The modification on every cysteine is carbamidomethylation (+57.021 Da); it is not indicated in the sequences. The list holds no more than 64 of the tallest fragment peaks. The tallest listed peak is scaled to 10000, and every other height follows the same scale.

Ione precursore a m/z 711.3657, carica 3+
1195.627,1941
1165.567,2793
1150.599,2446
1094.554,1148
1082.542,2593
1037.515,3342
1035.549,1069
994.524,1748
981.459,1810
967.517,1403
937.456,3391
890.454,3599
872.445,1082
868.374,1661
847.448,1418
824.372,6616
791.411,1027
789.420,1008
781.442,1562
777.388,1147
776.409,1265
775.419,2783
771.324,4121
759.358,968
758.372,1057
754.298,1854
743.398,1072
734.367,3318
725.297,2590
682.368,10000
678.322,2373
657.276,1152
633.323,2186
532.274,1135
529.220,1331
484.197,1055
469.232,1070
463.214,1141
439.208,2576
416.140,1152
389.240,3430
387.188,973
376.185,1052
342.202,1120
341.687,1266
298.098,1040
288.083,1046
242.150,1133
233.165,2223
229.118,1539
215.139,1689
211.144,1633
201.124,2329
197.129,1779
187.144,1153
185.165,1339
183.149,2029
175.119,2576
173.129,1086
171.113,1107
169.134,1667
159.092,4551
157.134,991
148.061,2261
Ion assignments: 159.092 = immonium W, 298.098 = b2, 341.687 = y6++, 342.202 = int IID, 439.208 = int PGHF, 469.232 = b9++, 682.368 = y6, 725.297 = b7, 781.442 = y7, 824.372 = b8, 937.456 = b9, 967.517 = y8, 1082.542 = y9, 1165.567 = b11, 1195.627 = y10
Top hit: CHAEGLGVIIDWVPGHFPK
Probability correct: 30%
Competing matches: CHAEGIGVIIDWVPGHFPK (prob. 30%); CHAEGIGVILDWVPGHFPK (prob. 30%)
Mass alone cannot separate the I and L versions.
Neutral mass: 2131.075 Da

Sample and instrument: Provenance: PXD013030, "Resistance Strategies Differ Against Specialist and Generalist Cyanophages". Conditions of this sample: organism: Synechococcus; treatment: cyanophage infection. The proteins underwent trypsin digestion. Precursors were fragmented using HCD; instrument: Q Exactive.